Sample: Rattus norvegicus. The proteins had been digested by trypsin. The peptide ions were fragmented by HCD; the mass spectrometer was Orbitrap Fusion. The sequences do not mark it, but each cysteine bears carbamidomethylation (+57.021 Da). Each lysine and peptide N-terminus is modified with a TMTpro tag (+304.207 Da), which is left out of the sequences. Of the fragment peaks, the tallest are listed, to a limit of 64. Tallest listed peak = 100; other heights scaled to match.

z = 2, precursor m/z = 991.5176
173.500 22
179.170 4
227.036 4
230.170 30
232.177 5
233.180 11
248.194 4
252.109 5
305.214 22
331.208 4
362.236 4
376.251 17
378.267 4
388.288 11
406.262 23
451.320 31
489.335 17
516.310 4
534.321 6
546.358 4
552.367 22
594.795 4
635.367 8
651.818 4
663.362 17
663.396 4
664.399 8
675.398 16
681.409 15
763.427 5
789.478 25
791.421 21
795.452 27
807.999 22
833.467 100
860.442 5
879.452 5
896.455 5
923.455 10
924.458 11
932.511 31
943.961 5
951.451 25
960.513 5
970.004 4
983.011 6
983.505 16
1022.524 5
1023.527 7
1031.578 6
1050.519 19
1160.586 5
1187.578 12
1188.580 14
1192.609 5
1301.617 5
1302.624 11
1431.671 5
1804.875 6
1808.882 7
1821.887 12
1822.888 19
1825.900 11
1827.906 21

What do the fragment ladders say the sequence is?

The precursor sits at m/z 991.5176 with charge 2+, so the neutral mass is 1981.021 Da.

The y series is read from the C-terminus and starts from water plus a proton (19.018):
y1 451.320: +432.302 = K(+304.21)
y2 552.367: +101.047 = T
y3 681.409: +129.042 = E
y4 795.452: +114.043 = N
y5 932.511: +137.059 = H
y6 1031.578: +99.067 = V
From the final y ion to the full peptide (MH+): 950.45 = a gap, left open

The b ions, taken from the N-terminus, build up from a proton (1.007):
b1 406.262: +405.255 = T with the terminal +304.21
b2 534.321: +128.059 = Q
b3 663.362: +129.041 = E
b4 791.421: +128.059 = Q
b5 951.451: +160.030 = C(+57.02)
b6 1050.519: +99.068 = V
b7 1187.578: +137.059 = H
b8 1301.617: +114.039 = N
MH+ - H2O - last b ion: 662.40 = a gap, left open

The assignment is TQEQCVHNETK, and calculation gives its mass as 1981.018 Da.

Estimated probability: 99%
What each peak is: y1 at 451.32, y2 at 552.37, y3 at 681.41, y4 at 795.45, y5 at 932.51, y6 at 1031.58, b1 at 406.26, b2 at 534.32, b3 at 663.36, b4 at 791.42, b5 at 951.45, b6 at 1050.52, b7 at 1187.58, b8 at 1301.62, y3-H2O at 663.40, y8-NH3++ at 651.82, b2-H2O at 516.31, a1 at 378.27, a3 at 635.37, a4 at 763.43, a5 at 923.46, a6 at 1022.52, parent-NH3++ at 983.01, tag ion at 305.21, a5 M+1 at 924.46, b7 M+1 at 1188.58